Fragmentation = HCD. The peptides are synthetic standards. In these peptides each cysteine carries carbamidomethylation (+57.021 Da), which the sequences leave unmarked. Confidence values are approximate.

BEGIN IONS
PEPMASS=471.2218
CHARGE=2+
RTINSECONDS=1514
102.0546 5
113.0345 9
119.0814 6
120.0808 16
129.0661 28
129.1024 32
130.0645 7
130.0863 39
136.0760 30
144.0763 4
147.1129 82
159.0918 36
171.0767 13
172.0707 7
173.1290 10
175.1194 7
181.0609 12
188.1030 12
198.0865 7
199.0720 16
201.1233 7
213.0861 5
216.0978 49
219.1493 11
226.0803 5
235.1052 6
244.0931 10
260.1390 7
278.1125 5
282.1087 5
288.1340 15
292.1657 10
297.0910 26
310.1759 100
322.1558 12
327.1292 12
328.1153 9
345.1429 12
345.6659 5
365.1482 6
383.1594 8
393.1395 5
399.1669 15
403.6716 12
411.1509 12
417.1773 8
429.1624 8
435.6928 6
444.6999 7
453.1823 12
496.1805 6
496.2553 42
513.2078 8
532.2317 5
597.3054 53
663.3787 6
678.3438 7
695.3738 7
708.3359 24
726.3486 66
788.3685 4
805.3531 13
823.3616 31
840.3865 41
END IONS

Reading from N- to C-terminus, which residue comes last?
The residue is lysine (K).

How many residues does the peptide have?
The peptide has 7 residues.

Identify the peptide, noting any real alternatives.
TNETWYK
Match confidence: 0.99

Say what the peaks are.
147.1129 y1+
310.1759 y2+
496.2553 y3+
597.3054 y4+
726.3486 y5+
840.3865 y6+
216.0978 b2+
345.1429 b3+
129.1024 y1-H2O+
130.0863 y1-NH3+
292.1657 y2-H2O+
708.3359 y5-H2O+
823.3616 y6-NH3+
198.0865 b2-H2O+
199.0720 b2-NH3+
327.1292 b3-H2O+
328.1153 b3-NH3+
429.1624 b4-NH3+
188.1030 a2+
226.0803 internal NE-H2O
244.0931 internal NE
260.1390 internal TW-CO
288.1340 internal TW
399.1669 internal ETW-H2O
417.1773 internal ETW
102.0546 imm(E)
136.0760 imm(Y)
159.0918 imm(W)

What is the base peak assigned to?
Assignment for m/z 310.1759: y2+, i.e. the last 2 residues (YK), charge 1+.

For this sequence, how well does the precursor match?
Error in ppm: 0.0 (calculated m/z 471.2218).

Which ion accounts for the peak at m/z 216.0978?
At m/z 216.0978 the ion is b2+, which denotes the first 2 residues (TN), charge 1+.

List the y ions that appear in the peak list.
y1, y2, y3, y4, y5 and y6.